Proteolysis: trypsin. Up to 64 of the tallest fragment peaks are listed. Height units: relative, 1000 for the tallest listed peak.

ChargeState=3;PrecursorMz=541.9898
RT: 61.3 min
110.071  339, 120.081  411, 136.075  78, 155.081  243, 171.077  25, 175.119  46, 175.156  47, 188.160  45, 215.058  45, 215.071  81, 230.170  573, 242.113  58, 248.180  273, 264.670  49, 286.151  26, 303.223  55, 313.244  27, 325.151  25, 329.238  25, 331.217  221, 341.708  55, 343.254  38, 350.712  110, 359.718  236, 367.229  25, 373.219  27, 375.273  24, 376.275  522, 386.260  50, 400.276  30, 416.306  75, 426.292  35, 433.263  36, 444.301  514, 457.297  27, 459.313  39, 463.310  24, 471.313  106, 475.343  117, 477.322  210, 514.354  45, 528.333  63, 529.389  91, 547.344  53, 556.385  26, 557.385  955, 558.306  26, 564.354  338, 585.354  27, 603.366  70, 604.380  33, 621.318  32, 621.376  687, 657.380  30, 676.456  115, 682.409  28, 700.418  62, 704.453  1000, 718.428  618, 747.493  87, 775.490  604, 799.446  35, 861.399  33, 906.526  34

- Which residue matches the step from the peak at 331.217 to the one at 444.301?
  Taking the difference yields 113.084, in agreement with leucine or isoleucine (L/I), residue mass 113.084.

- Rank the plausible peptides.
  [+229.1629]-TLIFAMPGSTK[+229.1629], 99%

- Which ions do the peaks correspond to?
  120.081: F immonium; 155.081: PG internal; 230.170: cleaved tag; 242.113: PGS internal; 303.223: a1; 331.217: b1; 350.712: y5-H2O^2; 359.718: y5^2; 376.275: y1; 416.306: a2; 426.292: b2-H2O; 444.301: b2; 459.313: y2-H2O; 477.322: y2; 529.389: a3; 557.385: b3; 564.354: y3; 603.366: y4-H2O; 621.376: y4; 676.456: a4; 700.418: y5-H2O; 704.453: b4; 718.428: y5; 747.493: a5; 775.490: b5; 906.526: b6

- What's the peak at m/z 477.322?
  The m/z 477.322 peak is y2, meaning the last 2 residues (TK), charge 1+.

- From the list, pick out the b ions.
  b1, b2, b3, b4, b5 and b6.

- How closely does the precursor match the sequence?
  m/z calculated: 541.9897. Resulting error: +0.3 ppm.

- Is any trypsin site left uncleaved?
  No site was missed.